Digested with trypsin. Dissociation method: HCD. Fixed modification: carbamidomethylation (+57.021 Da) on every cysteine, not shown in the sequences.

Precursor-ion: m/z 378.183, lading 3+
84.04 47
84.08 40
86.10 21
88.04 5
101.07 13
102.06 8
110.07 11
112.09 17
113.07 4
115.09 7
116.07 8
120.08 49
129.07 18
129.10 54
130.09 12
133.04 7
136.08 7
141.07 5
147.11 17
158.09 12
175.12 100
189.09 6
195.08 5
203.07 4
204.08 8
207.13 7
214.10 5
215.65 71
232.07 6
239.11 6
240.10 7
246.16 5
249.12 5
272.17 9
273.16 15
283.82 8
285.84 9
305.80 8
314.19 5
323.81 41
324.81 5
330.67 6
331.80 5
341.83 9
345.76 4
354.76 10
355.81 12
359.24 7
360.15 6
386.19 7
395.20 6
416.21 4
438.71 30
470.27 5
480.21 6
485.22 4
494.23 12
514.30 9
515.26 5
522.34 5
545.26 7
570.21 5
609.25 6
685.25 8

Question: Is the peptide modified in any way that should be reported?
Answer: No modifications to list.

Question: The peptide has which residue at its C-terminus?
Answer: Arginine (R)

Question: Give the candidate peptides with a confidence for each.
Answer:
1. QQSEDDVRR	secure

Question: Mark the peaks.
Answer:
  175.12 y1
  215.65 y3²⁺
  84.04 immonium E-H2O
  438.71 y7²⁺
  112.09 immonium R-NH3
  273.16 y4²⁺
  101.07 a1
  158.09 y1-NH3
  494.23 y8-NH3²⁺
  102.06 immonium E
  207.13 y3-NH3²⁺
  386.19 y6-H2O²⁺
  240.10 b2-NH3
  395.20 y6²⁺
  330.67 y5²⁺
  239.11 b2-H2O
  570.21 b5-H2O
  88.04 immonium D
  314.19 y2-NH3

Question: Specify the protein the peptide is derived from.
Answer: CUGBP Elav-like family member 4 (CELF4, Q9BZC1), residues 162 to 170.

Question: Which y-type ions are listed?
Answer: y1, y3, y4, y5, y6 and y7.

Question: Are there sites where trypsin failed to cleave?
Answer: 1 altogether: after R8.